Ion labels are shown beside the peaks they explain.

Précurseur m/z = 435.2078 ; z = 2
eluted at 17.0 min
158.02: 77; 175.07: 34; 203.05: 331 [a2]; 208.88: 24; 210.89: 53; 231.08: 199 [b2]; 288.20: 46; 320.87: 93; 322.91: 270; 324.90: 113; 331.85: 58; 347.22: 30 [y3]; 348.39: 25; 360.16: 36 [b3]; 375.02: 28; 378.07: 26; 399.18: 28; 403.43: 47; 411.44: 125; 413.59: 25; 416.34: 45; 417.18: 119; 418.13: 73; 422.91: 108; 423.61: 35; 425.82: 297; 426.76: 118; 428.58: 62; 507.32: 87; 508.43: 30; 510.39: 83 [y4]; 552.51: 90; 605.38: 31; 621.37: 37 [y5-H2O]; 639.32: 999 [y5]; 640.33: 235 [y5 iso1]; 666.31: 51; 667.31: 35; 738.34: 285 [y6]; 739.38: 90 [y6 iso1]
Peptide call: MVEYAEK (confident)
Mods: none | Monoisotopic mass: 868.4001 Da | Error: +1.1 ppm | Intensity explained: 51% | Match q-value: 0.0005 | Observed mass: 868.401 Da | Order not shown by the fragments: A5-K7

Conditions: Sample details: run type: fraction series; organism: Methanosaeta and Candidatus Velamenicoccus archaeovorus (enrichment culture); material: cells; medium: methanogenic medium with limonene as carbon source; fraction: gel slice 01. The digesting enzyme was trypsin. Instrument: LTQ Orbitrap Velos; fragmentation: CID. Fragment m/z values are accurate only to about 0.5.